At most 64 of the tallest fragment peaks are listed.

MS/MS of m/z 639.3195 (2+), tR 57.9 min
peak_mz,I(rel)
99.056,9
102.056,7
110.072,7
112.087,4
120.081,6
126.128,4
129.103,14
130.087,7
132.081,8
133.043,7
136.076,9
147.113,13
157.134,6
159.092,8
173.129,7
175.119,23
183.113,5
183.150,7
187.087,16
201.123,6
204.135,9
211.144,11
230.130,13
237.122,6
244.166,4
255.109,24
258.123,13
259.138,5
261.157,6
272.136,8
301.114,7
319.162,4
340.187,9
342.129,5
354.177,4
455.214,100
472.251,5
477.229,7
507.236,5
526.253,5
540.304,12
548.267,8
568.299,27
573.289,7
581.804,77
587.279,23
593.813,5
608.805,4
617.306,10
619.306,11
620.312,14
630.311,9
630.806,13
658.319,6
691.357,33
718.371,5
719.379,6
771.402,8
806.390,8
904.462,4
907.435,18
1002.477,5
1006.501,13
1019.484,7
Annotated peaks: R-NH3 immonium = 112.087; C(cam) immonium = 133.043; int. VT-CO = 173.129; y1 = 175.119; int. VT-H2O = 183.113; int. VT = 201.123; b2-NH3 = 255.109; y2-NH3 = 259.138; b2 = 272.136; b3-NH3 = 354.177; b4 = 472.251; y4 = 507.236; y10-NH3^2 = 573.289; y10^2 = 581.804; b5 = 587.279; precursor-H2O^2 = 630.311; precursor-NH3^2 = 630.806; b6 = 658.319; y6 = 691.357; b7 = 771.402; y7 = 806.390; y8 = 907.435; b9 = 1002.477; y9 = 1006.501
Rank 1: DRVTDALC(+57.02)ATR
ID confidence: high
Alternative assignments: none close
Theoretical neutral mass: 1276.6194 Da
Intensity explained: 43%
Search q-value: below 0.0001
Precursor neutral mass: 1276.624 Da
Likely also present: AWDNAVAAGTDGK (2+), giving y1 = 147.113; y2 = 204.135; b2 = 258.123; y3 = 319.162; y5 = 477.229; y6 = 548.267; y7 = 619.306; y8 = 718.371

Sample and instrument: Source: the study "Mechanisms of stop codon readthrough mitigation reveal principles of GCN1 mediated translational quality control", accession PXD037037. The study covers Caenorhabditis elegans and Homo sapiens. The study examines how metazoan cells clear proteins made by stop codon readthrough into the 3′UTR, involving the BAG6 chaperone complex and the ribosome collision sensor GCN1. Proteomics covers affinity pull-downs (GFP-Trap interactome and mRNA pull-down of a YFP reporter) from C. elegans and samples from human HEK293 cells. Protein cleavage by trypsin. The instrument in this experiment was Q Exactive HF; ions were fragmented by HCD.